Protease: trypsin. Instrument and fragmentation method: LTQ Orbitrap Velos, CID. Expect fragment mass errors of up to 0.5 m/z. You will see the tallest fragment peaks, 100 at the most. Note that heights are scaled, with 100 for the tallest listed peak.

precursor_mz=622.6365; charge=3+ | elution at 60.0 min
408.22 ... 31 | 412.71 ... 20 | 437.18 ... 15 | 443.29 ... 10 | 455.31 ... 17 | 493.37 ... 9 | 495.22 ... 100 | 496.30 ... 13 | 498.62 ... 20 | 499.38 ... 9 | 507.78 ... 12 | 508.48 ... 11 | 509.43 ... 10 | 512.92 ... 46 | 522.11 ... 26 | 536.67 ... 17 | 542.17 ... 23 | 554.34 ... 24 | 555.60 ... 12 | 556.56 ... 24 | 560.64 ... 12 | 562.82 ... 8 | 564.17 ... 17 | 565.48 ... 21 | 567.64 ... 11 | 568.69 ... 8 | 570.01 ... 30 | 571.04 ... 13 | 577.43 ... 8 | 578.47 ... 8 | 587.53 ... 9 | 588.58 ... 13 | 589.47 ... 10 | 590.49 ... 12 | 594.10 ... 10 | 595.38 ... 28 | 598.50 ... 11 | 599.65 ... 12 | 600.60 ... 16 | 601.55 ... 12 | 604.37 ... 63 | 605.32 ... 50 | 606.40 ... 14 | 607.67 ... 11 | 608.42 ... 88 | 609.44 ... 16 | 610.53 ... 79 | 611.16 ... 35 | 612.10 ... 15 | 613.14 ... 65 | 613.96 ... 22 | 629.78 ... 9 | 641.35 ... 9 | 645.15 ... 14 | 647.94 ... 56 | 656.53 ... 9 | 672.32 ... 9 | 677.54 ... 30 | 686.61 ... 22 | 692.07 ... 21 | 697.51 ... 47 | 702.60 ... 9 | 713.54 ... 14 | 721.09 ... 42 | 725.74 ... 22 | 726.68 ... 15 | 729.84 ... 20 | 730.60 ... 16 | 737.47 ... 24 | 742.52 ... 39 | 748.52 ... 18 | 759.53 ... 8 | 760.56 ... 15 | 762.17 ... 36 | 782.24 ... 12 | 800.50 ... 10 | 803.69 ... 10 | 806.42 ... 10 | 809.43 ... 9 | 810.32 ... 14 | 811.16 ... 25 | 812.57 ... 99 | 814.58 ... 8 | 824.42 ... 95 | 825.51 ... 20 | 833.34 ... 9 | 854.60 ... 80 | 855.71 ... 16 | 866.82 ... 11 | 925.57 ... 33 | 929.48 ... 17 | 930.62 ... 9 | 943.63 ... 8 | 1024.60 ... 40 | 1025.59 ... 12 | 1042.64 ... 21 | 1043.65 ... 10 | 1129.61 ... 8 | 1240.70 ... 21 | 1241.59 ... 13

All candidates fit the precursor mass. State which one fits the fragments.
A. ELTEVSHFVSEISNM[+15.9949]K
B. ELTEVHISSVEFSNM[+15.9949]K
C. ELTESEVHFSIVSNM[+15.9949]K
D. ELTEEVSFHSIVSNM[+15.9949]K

(A)

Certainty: 99%
Annotated peaks:
  408.22 y3 +NM[+15.9949]K
  495.22 y4 +S
  608.42 y5 +I
  737.47 y6 +E
  824.42 y7 +S
  604.37 y10++ +HFV
  647.94 y11++ +S
  697.51 y12++ +V
  762.17 y13++ +E
  812.57 y14++ +T
  943.63 b8
  1042.64 b9 +V
  522.11 b9++
  1129.61 b10 +S
  565.48 b10++
  629.78 b11++ +E
  686.61 b12++ +I
  729.84 b13++ +S
  554.34 b5-H2O
  641.35 b6-H2O
  512.92 b9-H2O++
  721.09 b13-H2O++
  496.30 y4 M+1
  609.44 y5 M+1
  825.51 y7 M+1
  1043.65 b9 M+1